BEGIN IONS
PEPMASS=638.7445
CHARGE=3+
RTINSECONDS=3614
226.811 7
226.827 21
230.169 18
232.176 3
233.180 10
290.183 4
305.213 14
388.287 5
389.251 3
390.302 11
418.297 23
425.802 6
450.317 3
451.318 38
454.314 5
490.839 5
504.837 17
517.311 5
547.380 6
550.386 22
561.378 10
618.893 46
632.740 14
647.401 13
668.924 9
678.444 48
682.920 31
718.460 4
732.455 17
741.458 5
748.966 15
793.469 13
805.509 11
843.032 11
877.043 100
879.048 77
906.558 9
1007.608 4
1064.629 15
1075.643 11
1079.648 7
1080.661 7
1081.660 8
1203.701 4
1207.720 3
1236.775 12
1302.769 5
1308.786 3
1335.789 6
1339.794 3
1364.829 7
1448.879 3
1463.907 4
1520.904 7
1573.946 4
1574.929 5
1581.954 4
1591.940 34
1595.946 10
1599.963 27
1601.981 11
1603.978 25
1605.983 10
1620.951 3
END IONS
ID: (tmtpro)-IK(tmtpro)GTLDGAVK(tmtpro) (confidence 99%)
Mods: a TMTpro tag on the N-terminus, a TMTpro tag on K2 and a TMTpro tag on K10; Theoretical neutral mass: 1913.2131 Da; Bond coverage: 9 of 9; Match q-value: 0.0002; Protein match: Thioredoxin reductase (trxB, Q6MQT7); Residues: 221-230; Species: Bdellovibrio bacteriovorus
Annotated peaks: {"305.213": "cleaved tag", "390.302": "a1", "418.297": "b1", "425.802": "b2++", "451.318": "y1", "454.314": "b3++", "504.837": "b4++", "550.386": "y2", "561.378": "b5++", "618.893": "b6++", "632.740": "p-H2O+++", "647.401": "b7++", "678.444": "y4", "682.920": "b8++", "732.455": "b9++", "748.966": "y9++", "793.469": "y5", "906.558": "y6", "1007.608": "y7", "1064.629": "y8", "1236.775": "b6", "1364.829": "b8", "1463.907": "b9"}

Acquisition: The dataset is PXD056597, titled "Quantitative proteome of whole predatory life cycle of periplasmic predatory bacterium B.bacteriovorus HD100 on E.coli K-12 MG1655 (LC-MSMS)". Biological source: Bdellovibrio bacteriovorus HD100. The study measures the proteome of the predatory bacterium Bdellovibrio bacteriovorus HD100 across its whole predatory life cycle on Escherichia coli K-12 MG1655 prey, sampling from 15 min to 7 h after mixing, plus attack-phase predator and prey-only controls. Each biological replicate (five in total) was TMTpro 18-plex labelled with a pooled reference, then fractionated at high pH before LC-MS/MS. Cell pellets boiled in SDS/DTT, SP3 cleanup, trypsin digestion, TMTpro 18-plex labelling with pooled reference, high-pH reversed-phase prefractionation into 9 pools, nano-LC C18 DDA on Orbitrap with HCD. Sample details: strain: HD100 and K-12 MG1655; material: cell pellet; genotype: wild type; medium: Ca/HEPES buffer. Proteolysis: trypsin. MS instrument: Orbitrap Fusion Lumos.